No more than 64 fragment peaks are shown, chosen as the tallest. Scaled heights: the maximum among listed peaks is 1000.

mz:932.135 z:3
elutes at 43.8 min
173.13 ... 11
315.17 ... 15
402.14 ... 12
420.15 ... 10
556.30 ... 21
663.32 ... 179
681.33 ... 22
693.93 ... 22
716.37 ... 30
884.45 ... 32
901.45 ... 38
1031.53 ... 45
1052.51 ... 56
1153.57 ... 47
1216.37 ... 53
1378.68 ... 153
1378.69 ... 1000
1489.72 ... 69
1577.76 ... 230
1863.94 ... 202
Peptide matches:
- SINM(ox)GTLSGVQLAQPQTNFKPYGGNR | 90%
Modifications: oxidation on M4 | Elemental formula: C120H192N36O39S | Monoisotopic mass: 2793.3868 Da | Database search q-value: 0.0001 | Source protein: Uncharacterized protein (CHLRE_12g498250v5, A8JGK1) | Location: 108-133 | Organism: Chlamydomonas reinhardtii
Identified fragments: 663.32 is y6 | 1052.51 is y9 | 1153.57 is y10 | 1378.69 is y12 | 1577.76 is y14 | 1031.53 is y19 2+ | 315.17 is b3 | 681.33 is y12-NH3 2+ | 1489.72 is y13-NH3 | 901.45 is y16-NH3 2+ | 173.13 is a2 | 716.37 is internal-PQTNFK

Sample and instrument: The sample was sourced from Chlamydomonas reinhardtii. The sample: material: cells, membrane-enriched pellet; treatment: control (UV-B blocked); time: 16 h; medium: High Salt Medium. Peptides were generated by digestion with trypsin. Note that the instrument was Q Exactive HF.